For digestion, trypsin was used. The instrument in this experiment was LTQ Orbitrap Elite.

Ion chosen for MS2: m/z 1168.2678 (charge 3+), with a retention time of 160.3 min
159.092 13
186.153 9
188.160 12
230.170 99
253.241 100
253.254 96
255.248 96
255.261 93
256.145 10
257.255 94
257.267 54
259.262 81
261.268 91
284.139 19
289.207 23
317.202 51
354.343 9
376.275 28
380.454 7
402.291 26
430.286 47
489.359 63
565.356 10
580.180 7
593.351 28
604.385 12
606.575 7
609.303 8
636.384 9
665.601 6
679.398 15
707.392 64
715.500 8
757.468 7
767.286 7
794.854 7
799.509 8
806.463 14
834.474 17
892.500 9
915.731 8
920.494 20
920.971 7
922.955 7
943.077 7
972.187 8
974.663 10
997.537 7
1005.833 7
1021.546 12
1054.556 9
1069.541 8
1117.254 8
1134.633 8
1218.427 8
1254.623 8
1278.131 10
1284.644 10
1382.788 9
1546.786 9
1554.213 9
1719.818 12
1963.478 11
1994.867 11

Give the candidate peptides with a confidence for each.
[+229.1629]-SLYNVNTLTGRPWWTAEETGYTEDLK[+229.1629]
Chance of being right: 99%
Not ruled out: n/a

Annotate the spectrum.
159.092: Imm-W, 230.170: intact tag, 289.207: a1, 317.202: b1, 376.275: y1, 402.291: a2, 430.286: b2, 489.359: y2, 565.356: a3, 593.351: b3, 604.385: y3, 679.398: a4, 707.392: b4, 806.463: b5, 834.474: y5, 920.494: b6, 997.537: y6, 1021.546: b7, 1054.556: y7, 1134.633: b8, 1284.644: y9

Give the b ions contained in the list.
b1, b2, b3, b4, b5, b6, b7 and b8.

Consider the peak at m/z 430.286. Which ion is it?
mz=430.286; ion=b2; description=the first 2 residues (SL), charge 1+

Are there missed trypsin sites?
None.

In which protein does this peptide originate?
Aspartate beta-hydroxylase (MGAL_10B069018, A0A8B6BDF7), residues 873 to 898.